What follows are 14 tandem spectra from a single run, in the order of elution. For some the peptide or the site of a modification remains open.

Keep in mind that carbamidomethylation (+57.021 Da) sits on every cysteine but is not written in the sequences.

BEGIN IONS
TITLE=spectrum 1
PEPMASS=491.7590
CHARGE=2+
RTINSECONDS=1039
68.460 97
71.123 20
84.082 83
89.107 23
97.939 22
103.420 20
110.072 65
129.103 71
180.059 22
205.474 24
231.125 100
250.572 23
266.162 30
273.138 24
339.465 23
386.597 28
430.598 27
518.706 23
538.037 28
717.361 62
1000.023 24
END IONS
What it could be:
  KHPATWDK (possible, 60%)
Measured neutral mass: 981.503 Da
Interpreted peaks:
immonium K-NH3 84.082
immonium H 110.072
y1-H2O 129.103
b2 266.162
y6 717.361

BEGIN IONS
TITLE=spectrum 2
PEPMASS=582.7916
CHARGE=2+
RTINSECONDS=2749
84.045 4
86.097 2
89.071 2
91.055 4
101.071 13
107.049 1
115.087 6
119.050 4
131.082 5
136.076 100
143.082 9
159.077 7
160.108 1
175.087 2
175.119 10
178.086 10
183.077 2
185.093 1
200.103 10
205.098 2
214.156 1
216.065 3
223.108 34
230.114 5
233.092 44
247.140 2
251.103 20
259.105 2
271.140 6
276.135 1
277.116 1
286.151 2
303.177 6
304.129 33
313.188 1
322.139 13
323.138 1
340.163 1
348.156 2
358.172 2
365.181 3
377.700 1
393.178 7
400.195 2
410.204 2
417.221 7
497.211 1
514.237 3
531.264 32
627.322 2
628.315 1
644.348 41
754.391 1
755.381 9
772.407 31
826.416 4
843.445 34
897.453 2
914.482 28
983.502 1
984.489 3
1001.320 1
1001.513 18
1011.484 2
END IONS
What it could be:
  YSAAQLNNQR (confident, 99%)
Mass error: +0.3 ppm; Protein: Uncharacterized protein (LtaPh_2209500, A0A640KGX4); Residues: 594-603; Measured neutral mass: 1163.569 Da
Interpreted peaks:
immonium Q-NH3 84.045
immonium L/I 86.097
immonium Q 101.071
AA-CO internal 115.087
SA-CO internal 131.082
immonium Y 136.076
AA internal 143.082
SA internal 159.077
y1 175.119
AQ internal 200.103
a2 223.108
SAA internal 230.114
b2-H2O 233.092
b2 251.103
AAQ internal 271.140
y2-NH3 286.151
y2 303.177
b3-H2O 304.129
AQL internal 313.188
b3 322.139
SAAQ internal 358.172
a4 365.181
b4 393.178
y3-NH3 400.195
y3 417.221
y4-NH3 514.237
y4 531.264
y5-NH3 627.322
y5 644.348
y6-NH3 755.381
y6 772.407
y7-NH3 826.416
y7 843.445
y8-NH3 897.453
y8 914.482
y9-H2O 983.502
y9-NH3 984.489
y9 1001.513

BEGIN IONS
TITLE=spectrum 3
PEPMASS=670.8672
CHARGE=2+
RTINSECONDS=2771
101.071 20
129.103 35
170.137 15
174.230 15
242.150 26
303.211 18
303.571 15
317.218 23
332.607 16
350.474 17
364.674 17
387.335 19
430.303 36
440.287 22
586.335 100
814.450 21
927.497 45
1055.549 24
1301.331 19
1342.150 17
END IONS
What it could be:
  ATLQNNLPGEKR (probable, 90%)
Mass error: -0.7 ppm; Measured neutral mass: 1339.720 Da
Interpreted peaks:
immonium Q 101.071
y2 303.211
y5 586.335
y8 927.497
y9 1055.549

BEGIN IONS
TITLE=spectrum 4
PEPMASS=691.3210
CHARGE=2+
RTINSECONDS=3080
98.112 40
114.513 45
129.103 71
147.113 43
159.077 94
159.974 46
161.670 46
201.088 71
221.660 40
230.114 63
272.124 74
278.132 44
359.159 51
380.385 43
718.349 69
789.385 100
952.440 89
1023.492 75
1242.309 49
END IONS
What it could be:
  SAAEAYAQGESAAR (probable, 90%)
Mass error: +0.3 ppm; Protein: SAM-dependent MTase RsmB/NOP-type domain-containing protein (LtaPh_1712800, A0A640KE08); Residues: 655-668; Measured neutral mass: 1380.627 Da
Interpreted peaks:
b2 159.077
AE internal 201.088
b3 230.114
AAE internal 272.124
b4 359.159
y7 718.349
y8 789.385
y9 952.440
y10 1023.492

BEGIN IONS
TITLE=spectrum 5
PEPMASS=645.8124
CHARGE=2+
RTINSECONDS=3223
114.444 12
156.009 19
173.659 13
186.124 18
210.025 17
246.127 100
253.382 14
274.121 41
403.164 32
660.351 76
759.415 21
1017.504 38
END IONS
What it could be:
  CLEEVPMREK (probable, 90%)
Mass error: -0.4 ppm; Protein: Uncharacterized protein (LtaPh_2214500, A0A640KHV4); Residues: 108-117; Measured neutral mass: 1289.610 Da
Interpreted peaks:
a2 246.127
b2 274.121
b3 403.164
y5 660.351
y6 759.415
y8 1017.504

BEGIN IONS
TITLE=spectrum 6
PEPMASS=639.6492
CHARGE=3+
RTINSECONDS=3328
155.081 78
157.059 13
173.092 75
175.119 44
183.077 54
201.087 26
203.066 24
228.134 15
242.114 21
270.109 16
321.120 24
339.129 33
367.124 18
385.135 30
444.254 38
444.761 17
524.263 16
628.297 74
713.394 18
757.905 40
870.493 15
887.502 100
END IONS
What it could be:
  EASDPGSATVDPSTATVRR (possible, 60%)
Measured neutral mass: 1915.926 Da
Interpreted peaks:
PG internal 155.081
a2 173.092
y1 175.119
b2-H2O 183.077
b2 201.087
SD internal 203.066
PGS internal 242.114
b3-H2O 270.109
b4-H2O 385.135
y8²⁺ 444.254
y15²⁺ 757.905
y8-NH3 870.493
y8 887.502

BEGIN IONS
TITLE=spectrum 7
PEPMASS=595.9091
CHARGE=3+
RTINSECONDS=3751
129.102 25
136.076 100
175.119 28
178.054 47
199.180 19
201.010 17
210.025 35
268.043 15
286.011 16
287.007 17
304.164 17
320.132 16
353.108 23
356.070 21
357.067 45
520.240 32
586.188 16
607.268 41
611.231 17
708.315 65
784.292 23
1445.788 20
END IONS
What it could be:
  SSPHMDEYMTSSEER (probable, 90%)
Mass error: +4.1 ppm; Protein: DUF4460 domain-containing protein (LtaPh_2619800, A0A640KJ79); Residues: 610-624; Measured neutral mass: 1784.705 Da
Interpreted peaks:
immonium Y 136.076
y1 175.119
y2 304.164
y4 520.240
y5 607.268
y6 708.315
b7 784.292

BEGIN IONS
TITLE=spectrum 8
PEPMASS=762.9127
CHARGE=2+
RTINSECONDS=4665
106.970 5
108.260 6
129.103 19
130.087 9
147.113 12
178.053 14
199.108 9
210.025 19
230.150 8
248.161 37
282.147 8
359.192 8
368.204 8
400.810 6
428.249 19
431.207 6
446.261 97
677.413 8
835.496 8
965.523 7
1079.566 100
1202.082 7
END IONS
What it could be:
  NPRPLVWTDPTTK (probable, 90%)
Mass error: +0.8 ppm; Protein: 50s ribosomal protein L13-like protein (LtaPh_3436000, A0A640KTI1); Residues: 170-182; Measured neutral mass: 1523.811 Da
Interpreted peaks:
y1-H2O 129.103
y1-NH3 130.087
y1 147.113
PT internal 199.108
y2-H2O 230.150
y2 248.161
b3 368.204
y4-H2O 428.249
y4 446.261
b6 677.413
b9 1079.566

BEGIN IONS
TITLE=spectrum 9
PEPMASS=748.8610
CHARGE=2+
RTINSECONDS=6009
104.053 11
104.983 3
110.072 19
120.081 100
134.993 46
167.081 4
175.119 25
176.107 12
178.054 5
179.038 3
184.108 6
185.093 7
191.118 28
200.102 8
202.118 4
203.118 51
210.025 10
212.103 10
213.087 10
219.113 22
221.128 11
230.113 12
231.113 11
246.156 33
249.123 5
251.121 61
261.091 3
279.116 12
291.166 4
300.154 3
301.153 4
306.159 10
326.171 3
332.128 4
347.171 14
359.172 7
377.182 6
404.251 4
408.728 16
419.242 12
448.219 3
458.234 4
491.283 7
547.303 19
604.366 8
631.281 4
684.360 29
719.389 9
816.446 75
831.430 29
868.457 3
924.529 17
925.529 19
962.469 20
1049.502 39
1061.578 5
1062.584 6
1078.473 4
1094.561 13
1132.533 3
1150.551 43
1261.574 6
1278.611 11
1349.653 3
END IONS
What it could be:
  FAQTSMFHQLMR (confident, 99%)
Mass error: +0.7 ppm; Protein: Uncharacterized protein (LtaPh_3215351, A0A640KQ23); Residues: 9-20; Measured neutral mass: 1495.707 Da
Interpreted peaks:
immonium M 104.053
immonium H 110.072
immonium F 120.081
y1 175.119
a2 191.118
AQ internal 200.102
QT-CO internal 202.118
QT-H2O internal 212.103
b2 219.113
QT internal 230.113
MF-CO internal 251.121
MF internal 279.116
AQT internal 301.153
y2 306.159
b3 347.171
y3 419.242
b4 448.219
y4 547.303
y5 684.360
y6 831.430
y7 962.469
y8 1049.502
b9 1078.473
y9-H2O 1132.533
y9 1150.551
y10-NH3 1261.574
y10 1278.611
y11 1349.653
Likely also present: FTQMMEAVEIHPLQKPDAR, 3+, precursor 747.71. Ions: y2 246.156, b2 249.123, b3 377.182, y4 458.234, y8 924.529, y9 1061.578

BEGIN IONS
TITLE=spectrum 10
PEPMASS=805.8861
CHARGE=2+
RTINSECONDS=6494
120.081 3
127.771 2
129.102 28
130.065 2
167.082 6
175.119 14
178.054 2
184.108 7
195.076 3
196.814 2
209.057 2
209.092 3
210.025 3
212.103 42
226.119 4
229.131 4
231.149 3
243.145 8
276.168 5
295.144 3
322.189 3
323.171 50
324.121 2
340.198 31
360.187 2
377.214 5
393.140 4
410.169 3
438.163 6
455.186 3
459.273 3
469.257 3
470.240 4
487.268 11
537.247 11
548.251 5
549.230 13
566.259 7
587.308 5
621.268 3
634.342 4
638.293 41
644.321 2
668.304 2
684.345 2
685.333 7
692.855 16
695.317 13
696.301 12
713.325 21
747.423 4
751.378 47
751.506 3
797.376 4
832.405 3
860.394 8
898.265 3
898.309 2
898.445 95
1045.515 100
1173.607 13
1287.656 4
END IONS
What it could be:
  (pyro)-QDPNKFFITCTTR (confident, 99%)
Mass error: +1.1 ppm; Protein: Small ribosomal subunit protein mS29 (LtaPh_1200400, A0A640KGW8); Residues: 349-361; Measured neutral mass: 1609.758 Da
Interpreted peaks:
immonium F 120.081
y1 175.119
PN-CO internal 184.108
b2-H2O 209.057
PN internal 212.103
NK internal 243.145
y2 276.168
FF internal 295.144
b3 324.121
PNK internal 340.198
y3-NH3 360.187
y3 377.214
a4 410.169
b4 438.163
PNKF internal 487.268
y4 537.247
b5-H2O 548.251
b5-NH3 549.230
b5 566.259
y9²⁺ 587.308
y5-NH3 621.268
y5 638.293
b11²⁺ 668.304
y11-NH3²⁺ 684.345
a6 685.333
y11²⁺ 692.855
b6-H2O 695.317
b6-NH3 696.301
b6 713.325
PNKFFI internal 747.423
y6 751.378
precursor-NH3²⁺ 797.376
a7 832.405
b7 860.394
y7 898.445
y8 1045.515
y9 1173.607
y10 1287.656

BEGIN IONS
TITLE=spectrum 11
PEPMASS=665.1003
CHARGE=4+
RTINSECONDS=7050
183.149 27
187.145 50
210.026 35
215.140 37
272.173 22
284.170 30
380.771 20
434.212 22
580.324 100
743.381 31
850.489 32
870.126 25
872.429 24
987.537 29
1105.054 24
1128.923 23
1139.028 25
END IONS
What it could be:
  ERLSPAPVHGLTLWDIEYPAQHK (probable, 90%)
Mass error: -1.5 ppm; Protein: tRNA pseudouridine synthase A-like protein (LtaPh_1909300, A0A640KFM5); Residues: 638-660; Measured neutral mass: 2656.372 Da
Interpreted peaks:
LT-CO internal 187.145
LT internal 215.140
y2 284.170
y5 580.324
y6 743.381
b8 850.489
y7 872.429
b9 987.537

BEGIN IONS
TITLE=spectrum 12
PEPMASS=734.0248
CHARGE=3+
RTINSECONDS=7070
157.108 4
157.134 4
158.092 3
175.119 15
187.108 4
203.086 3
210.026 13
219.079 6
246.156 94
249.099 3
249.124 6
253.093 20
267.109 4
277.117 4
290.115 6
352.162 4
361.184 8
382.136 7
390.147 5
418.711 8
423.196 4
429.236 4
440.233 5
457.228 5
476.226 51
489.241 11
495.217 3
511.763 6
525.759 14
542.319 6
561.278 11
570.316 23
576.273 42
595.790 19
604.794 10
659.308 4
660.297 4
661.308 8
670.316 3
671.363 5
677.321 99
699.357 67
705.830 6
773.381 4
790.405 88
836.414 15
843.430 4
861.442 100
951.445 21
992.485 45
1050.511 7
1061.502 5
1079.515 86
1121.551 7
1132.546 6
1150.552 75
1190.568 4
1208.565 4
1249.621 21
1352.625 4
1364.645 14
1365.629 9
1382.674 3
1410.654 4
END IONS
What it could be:
  RNWLEHDVASMALTSQDAR (confident, 99%)
Mass error: +1.6 ppm; Protein: Uncharacterized protein (LtaPh_2719700, A0A640KKQ5); Residues: 173-191; Measured neutral mass: 2199.053 Da
Interpreted peaks:
y1-H2O 157.108
y1-NH3 158.092
y1 175.119
MA internal 203.086
SM internal 219.079
y2 246.156
EH-H2O internal 249.099
HD internal 253.093
EH internal 267.109
ASM internal 290.115
HDV internal 352.162
y3 361.184
EHD internal 382.136
b6²⁺ 418.711
HDVA internal 423.196
a3 429.236
b3 457.228
b7²⁺ 476.226
y4 489.241
LEHD internal 495.217
b8²⁺ 525.759
a4 542.319
b9²⁺ 561.278
b4 570.316
y5 576.273
b10-H2O²⁺ 595.790
b10²⁺ 604.794
y6-H2O 659.308
y6-NH3 660.297
b11-H2O²⁺ 661.308
b11²⁺ 670.316
a5 671.363
y6 677.321
b5 699.357
b12²⁺ 705.830
y7-NH3 773.381
y7 790.405
b6 836.414
y8-H2O 843.430
y8 861.442
b7 951.445
y9 992.485
b8 1050.511
y10-H2O 1061.502
y10 1079.515
b9 1121.551
y11-H2O 1132.546
y11 1150.552
b10-H2O 1190.568
y12 1249.621
y13 1364.645
b12 1410.654

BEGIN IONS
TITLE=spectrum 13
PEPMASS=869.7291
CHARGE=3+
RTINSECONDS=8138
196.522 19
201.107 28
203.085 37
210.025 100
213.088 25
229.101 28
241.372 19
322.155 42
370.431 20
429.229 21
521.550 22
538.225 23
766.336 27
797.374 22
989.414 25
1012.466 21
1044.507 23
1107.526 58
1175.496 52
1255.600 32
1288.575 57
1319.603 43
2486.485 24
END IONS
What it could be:
  AMAEERDWWLPDPMLEVTDM(ox)R (probable, 90%)
Mass error: +2.0 ppm; Protein: Uncharacterized protein (LtaPh_2209500, A0A640KGX4); Residues: 971-991; Measured neutral mass: 2606.165 Da
Interpreted peaks:
PM-CO internal 201.107
b2 203.085
PD internal 213.088
PM internal 229.101
y2 322.155
y4 538.225
y6 766.336
b8 989.414
y9 1107.526
b9 1175.496
y11-CH4SO 1255.600
b10 1288.575
y11 1319.603

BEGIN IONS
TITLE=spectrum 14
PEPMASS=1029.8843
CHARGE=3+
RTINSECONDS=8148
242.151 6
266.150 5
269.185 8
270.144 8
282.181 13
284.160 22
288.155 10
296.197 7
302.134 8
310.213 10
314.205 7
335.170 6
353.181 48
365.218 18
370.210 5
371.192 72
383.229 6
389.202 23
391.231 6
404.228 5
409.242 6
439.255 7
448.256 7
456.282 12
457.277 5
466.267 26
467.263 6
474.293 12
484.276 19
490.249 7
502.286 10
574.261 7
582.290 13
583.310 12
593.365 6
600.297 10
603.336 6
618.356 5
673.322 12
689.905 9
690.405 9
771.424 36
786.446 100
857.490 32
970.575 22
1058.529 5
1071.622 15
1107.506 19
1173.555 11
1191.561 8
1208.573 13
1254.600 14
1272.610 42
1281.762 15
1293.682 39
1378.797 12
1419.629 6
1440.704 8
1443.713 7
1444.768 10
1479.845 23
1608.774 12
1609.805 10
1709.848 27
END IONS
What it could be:
  SISTLPALFYERDDTPPLTLAPALTQTR (probable, 90%)
Mass error: +0.7 ppm; Protein: Uncharacterized protein (LtaPh_2710600, A0A640KKI3); Residues: 565-592; Measured neutral mass: 3086.631 Da
Interpreted peaks:
b3-H2O 270.144
LPA internal 282.181
b3 288.155
b4-H2O 371.192
TLPA internal 383.229
b4 389.202
y3 404.228
TPPL internal 409.242
a5 474.293
b5-H2O 484.276
b5 502.286
PPLTLA internal 593.365
y5 618.356
y13²⁺ 689.905
y13²⁺+i 690.405
y7 786.446
y8 857.490
y9 970.575
y10 1071.622
y12 1281.762
y23²⁺ 1293.682
y13 1378.797
y14 1479.845
b14 1608.774
b15 1709.848

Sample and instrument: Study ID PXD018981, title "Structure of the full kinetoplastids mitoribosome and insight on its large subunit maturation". Species listed for the study: Leishmania tarentolae and Trypanosoma cruzi cruzi. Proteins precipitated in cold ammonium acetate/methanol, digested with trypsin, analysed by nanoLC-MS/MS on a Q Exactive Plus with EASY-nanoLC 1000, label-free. The protease here was trypsin.